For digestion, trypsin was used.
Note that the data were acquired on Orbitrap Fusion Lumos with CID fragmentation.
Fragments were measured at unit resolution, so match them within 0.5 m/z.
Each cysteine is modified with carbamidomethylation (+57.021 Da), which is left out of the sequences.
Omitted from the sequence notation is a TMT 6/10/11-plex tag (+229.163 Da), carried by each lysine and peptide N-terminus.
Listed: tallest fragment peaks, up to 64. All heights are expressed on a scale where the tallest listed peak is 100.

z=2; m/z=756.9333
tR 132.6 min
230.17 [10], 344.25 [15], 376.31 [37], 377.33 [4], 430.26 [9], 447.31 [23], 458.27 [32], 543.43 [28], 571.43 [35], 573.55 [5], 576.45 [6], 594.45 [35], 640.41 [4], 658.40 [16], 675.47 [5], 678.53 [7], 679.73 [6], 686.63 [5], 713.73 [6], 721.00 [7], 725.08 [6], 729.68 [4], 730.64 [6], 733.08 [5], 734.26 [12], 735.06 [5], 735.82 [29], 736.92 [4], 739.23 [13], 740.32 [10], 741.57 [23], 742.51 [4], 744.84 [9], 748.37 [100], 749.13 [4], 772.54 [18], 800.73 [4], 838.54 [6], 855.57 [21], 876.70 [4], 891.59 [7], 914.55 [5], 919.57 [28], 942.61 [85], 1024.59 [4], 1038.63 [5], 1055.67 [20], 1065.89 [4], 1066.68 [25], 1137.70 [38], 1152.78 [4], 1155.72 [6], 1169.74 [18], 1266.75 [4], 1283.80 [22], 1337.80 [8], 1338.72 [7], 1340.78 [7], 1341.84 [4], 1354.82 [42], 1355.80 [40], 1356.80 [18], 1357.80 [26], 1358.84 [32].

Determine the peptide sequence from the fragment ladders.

Neutral mass 1511.852 Da (precursor m/z 756.9333, 2+).

y series, read from the C-terminus, beginning at water plus a proton (19.018):
y1 376.31: +357.29 = K(+229.16)
y2 447.31: +71.00 = A
y3 594.45: +147.14 = F
y4 741.57: +147.12 = F
y5 855.57: +114.00 = N
y6 942.61: +87.04 = S
y7 1055.67: +113.06 = L/I
y8 1169.74: +114.07 = N
Mass difference, last y ion to MH+: 343.12 = N with the terminal +229.16

From the N-terminus, the b series, with one proton (1.007) as its origin:
b1 344.25: +343.24 = N with the terminal +229.16
b2 458.27: +114.02 = N
b3 571.43: +113.16 = L/I
b4 658.40: +86.97 = S
b5 772.54: +114.14 = N
b6 919.57: +147.03 = F
b7 1066.68: +147.11 = F
b8 1137.70: +71.02 = A
Remainder from the last b ion to MH+ minus water: 357.15 = K(+229.16)

The matching peptide is NNISNFFAK; 1511.850 Da is its calculated mass. Caveat: nothing in these steps tells L from I.

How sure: 0.99
Matched peaks: 376.31 [y1 +K]; 447.31 [y2 +A]; 594.45 [y3 +F]; 741.57 [y4 +F]; 855.57 [y5 +N]; 942.61 [y6 +S]; 1055.67 [y7 +I]; 1169.74 [y8 +N]; 344.25 [b1 +N]; 458.27 [b2 +N]; 571.43 [b3 +I]; 658.40 [b4 +S]; 772.54 [b5 +N]; 919.57 [b6 +F]; 1066.68 [b7 +F]; 1137.70 [b8 +A]; 838.54 [y5-NH3]; 1152.78 [y8-NH3]; 640.41 [b4-H2O]; 430.26 [a2]; 543.43 [a3]; 891.59 [a6]; 748.37 [precursor-H2O(2+)]; 377.33 [y1 M+1]; 742.51 [y4 M+1]